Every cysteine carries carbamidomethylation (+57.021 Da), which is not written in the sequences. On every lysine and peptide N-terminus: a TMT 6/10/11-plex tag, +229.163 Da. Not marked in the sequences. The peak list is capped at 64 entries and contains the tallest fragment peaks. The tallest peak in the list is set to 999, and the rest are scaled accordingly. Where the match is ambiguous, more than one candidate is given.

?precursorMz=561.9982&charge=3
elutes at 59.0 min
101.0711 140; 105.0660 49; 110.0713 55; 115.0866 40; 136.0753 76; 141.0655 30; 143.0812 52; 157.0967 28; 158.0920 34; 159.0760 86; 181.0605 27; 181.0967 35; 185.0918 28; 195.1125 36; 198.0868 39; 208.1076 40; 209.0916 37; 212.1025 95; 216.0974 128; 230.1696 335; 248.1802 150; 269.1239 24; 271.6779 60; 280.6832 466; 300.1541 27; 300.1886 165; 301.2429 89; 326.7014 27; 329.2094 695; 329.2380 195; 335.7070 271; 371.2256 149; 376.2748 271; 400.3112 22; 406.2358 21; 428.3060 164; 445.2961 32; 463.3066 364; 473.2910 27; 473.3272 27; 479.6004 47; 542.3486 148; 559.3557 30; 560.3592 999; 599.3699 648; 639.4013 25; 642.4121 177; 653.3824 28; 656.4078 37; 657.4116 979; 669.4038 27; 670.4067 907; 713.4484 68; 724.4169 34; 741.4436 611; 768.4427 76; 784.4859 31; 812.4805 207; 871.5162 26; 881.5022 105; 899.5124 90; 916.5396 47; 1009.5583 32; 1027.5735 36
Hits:
  VVNGAAASQPPSK | 0.99
Modifications: only the fixed ones
Molecular formula: C68[13C]8H128N18[15N]2O22
Calculated mass: 1682.9721 Da
Bond coverage: 12 of 12
Taxon: Mus musculus
Neutral mass: 1682.973 Da
Identified fragments:
m/z 101.0711: immonium Q
m/z 115.0866: internal-AA-CO
m/z 141.0655: internal-AS-H2O
m/z 143.0812: internal-AA
m/z 157.0967: internal-PS-CO
m/z 159.0760: internal-AS
m/z 185.0918: internal-PS
m/z 195.1125: internal-PP
m/z 198.0868: internal-SQ-H2O
m/z 216.0974: internal-SQ
m/z 230.1696: tag ion
m/z 271.6779: y3-H2O(2+)
m/z 280.6832: y3(2+)
m/z 301.2429: a1
m/z 329.2094: y4(2+)
m/z 329.2380: b1
m/z 376.2748: y1
m/z 400.3112: a2
m/z 428.3060: b2
m/z 445.2961: y2-H2O
m/z 463.3066: y2
m/z 542.3486: b3
m/z 560.3592: y3
m/z 599.3699: b4
m/z 639.4013: y4-H2O
m/z 642.4121: a5
m/z 653.3824: b5-NH3
m/z 657.4116: y4
m/z 670.4067: b5
m/z 713.4484: a6
m/z 724.4169: b6-NH3
m/z 741.4436: b6
m/z 768.4427: y5-NH3
m/z 784.4859: a7
m/z 812.4805: b7
m/z 871.5162: a8
m/z 881.5022: b8-H2O
m/z 899.5124: b8
m/z 1009.5583: b9-H2O
m/z 1027.5735: b9

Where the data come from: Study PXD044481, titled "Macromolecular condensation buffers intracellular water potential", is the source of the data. Taxon: Mus musculus. Recorded for this sample: material: primary lung fibroblasts; tmt channels: control, hypoosmotic, hyperosmotic, low temperature, high temperature (duplicates) mixed in one run. Enzyme: trypsin. Instrument = Q Exactive; fragmentation = HCD.